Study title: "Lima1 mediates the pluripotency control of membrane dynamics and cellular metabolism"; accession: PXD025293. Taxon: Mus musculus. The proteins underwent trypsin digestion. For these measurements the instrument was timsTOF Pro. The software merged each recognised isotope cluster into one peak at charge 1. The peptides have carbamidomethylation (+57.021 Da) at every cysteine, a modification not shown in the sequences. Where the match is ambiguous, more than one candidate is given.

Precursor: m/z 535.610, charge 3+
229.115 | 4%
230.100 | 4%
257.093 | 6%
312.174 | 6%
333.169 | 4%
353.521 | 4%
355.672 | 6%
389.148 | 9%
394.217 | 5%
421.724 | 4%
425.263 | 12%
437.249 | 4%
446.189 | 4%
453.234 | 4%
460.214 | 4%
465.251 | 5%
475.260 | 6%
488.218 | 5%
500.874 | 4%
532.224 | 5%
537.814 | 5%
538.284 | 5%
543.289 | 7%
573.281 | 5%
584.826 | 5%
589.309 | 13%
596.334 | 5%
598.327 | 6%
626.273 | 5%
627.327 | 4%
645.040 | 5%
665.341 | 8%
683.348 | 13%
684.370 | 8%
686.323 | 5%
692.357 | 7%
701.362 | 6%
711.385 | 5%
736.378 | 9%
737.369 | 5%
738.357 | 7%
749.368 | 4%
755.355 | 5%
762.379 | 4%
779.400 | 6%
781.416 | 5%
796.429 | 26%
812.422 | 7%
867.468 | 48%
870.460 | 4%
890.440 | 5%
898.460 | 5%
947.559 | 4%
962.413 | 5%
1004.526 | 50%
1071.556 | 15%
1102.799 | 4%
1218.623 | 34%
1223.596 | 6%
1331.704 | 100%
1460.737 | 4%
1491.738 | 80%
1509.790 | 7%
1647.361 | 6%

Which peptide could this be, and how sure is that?
1) LCLDVHALEELHR | confident

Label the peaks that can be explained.
312.174 y2
333.169 y5-H2O 2+
389.148 internal CLD
425.263 y3
488.218 internal CLDV
665.341 y5-H2O
683.348 y5
737.369 y12-H2O 2+
738.357 b6
779.400 y6-NH3
796.429 y6
867.468 y7
1004.526 y8
1218.623 y10
1331.704 y11
1491.738 y12

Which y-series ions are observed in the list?
y2, y3, y5, y6, y7, y8, y10, y11 and y12.

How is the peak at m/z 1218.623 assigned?
The ion y10 accounts for m/z 1218.623: the last 10 residues (DVHALEELHR), charge 1+.